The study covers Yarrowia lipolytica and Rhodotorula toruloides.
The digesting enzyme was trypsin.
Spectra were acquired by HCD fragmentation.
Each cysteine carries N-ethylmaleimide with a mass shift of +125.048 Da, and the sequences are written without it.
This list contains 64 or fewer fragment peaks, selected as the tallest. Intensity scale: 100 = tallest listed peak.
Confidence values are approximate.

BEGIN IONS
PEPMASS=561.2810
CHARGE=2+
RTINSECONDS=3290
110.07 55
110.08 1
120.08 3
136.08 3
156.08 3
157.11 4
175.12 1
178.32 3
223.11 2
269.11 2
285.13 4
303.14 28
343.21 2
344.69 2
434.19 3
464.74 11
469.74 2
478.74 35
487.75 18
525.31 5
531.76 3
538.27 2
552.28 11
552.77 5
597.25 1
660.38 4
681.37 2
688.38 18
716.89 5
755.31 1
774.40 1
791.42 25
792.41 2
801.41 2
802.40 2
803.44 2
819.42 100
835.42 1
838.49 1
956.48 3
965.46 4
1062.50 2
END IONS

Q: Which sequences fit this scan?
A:
  RPLSAYMHF: almost certain

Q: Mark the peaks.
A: imm. H at 110.07, imm. F at 120.08, imm. Y at 136.08, MH internal at 269.11, y2-H2O at 285.13, y2 at 303.14, b6++ at 344.69, y3 at 434.19, b8-H2O++ at 469.74, b8++ at 478.74, b5 at 525.31, precursor-H2O++ at 552.28, precursor-NH3++ at 552.77, y4 at 597.25, a6 at 660.38, b6 at 688.38, y6 at 755.31, a7 at 791.42, b7-H2O at 801.41, b7-NH3 at 802.40, b7 at 819.42, b8 at 956.48, y8 at 965.46

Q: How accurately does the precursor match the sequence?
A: The m/z calculates to 561.2817, so the error is -1.2 ppm.

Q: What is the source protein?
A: BY PROTMAP: gi|342319487|gb|EGU11435.1| Non-histone chromosomal protein [Rhodotorula glutinis ATCC 204091] (FGENESH: predicted gene_13.121, A0A0K3CPQ1, Rhodotorula toruloides), residues 27 to 35 (shared; other genes: 3).